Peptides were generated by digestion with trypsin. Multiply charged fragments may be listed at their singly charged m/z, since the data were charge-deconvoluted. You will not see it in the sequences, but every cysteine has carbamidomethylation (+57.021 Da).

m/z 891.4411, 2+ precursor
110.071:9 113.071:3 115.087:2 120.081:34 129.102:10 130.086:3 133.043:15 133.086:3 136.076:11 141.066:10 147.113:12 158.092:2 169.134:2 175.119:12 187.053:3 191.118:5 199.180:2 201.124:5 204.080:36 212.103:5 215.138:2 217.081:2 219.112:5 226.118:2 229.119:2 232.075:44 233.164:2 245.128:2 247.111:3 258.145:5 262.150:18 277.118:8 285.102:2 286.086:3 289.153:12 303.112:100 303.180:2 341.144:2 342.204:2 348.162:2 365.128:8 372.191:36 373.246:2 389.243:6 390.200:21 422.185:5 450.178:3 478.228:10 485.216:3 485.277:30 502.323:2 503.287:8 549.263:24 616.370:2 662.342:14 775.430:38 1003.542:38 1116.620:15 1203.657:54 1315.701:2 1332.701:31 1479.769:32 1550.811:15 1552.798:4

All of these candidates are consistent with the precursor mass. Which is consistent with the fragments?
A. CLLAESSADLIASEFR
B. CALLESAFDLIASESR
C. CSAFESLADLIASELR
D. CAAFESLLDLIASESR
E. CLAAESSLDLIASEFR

The peptide is CAAFESLLDLIASESR (D).

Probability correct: 99%
Annotation: 303.112 b3; 1203.657 y11; 232.075 b2; 1003.542 y9; 775.430 y7; 204.080 a2; 120.081 imm(F); 1479.769 y13; 1332.701 y12; 549.263 y5; 262.150 y2; 1116.620 y10; 1550.811 y14; 133.043 a1; 662.342 y6; 175.119 y1; 478.228 y4; 277.118 internal-FE; 191.118 internal-AF-CO; 219.112 internal-AF; 201.124 internal-SL; 422.185 a4; 450.178 b4; 285.102 b3-H2O; 342.204 internal-LLD; 229.119 internal-LD; 158.092 y1-NH3; 217.081 internal-ES